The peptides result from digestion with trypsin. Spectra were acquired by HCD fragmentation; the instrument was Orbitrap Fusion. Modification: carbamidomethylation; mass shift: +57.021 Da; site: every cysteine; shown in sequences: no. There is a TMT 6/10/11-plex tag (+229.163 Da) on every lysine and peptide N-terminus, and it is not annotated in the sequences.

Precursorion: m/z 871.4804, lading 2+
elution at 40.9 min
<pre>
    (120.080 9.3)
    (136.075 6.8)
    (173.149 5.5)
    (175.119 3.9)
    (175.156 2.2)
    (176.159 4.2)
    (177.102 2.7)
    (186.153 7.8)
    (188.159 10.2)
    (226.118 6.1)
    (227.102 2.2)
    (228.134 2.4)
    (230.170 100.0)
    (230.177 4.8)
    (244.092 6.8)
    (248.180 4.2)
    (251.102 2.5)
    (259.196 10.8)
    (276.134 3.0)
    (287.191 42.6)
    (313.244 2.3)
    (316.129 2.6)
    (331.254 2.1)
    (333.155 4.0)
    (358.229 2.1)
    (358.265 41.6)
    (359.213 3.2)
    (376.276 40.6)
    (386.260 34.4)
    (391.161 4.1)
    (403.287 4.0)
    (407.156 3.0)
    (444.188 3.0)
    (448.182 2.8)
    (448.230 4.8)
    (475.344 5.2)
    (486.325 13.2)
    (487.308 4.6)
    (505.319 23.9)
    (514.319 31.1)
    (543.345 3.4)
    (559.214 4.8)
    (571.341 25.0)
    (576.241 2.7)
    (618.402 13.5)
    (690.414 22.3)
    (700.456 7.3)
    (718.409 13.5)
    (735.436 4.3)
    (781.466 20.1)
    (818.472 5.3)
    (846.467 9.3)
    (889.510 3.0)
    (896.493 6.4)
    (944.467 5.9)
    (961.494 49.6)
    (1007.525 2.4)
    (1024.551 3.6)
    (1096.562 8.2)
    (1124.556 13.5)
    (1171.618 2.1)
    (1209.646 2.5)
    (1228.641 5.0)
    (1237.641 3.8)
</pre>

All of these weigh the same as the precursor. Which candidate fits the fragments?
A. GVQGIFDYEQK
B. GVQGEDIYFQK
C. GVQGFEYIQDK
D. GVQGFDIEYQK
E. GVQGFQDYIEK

E, GVQGFQDYIEK.

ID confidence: near certain
Peak assignments: 120.080 immonium F | 136.075 immonium Y | 228.134 VQ internal | 230.170 cleaved tag | 244.092 QD internal | 259.196 a1 | 276.134 FQ internal | 287.191 b1 | 333.155 QGF internal | 358.265 a2 | 376.276 y1 | 386.260 b2 | 391.161 FQD internal | 407.156 QDY internal | 448.182 GFQD internal | 486.325 a3 | 487.308 y2-H2O | 505.319 y2 | 514.319 b3 | 543.345 a4 | 571.341 b4 | 618.402 y3 | 690.414 a5 | 718.409 b5 | 781.466 y4 | 818.472 a6 | 846.467 b6 | 896.493 y5 | 944.467 b7-NH3 | 961.494 b7 | 1007.525 y6-NH3 | 1024.551 y6 | 1096.562 a8 | 1124.556 b8 | 1171.618 y7 | 1209.646 a9 | 1228.641 y8 | 1237.641 b9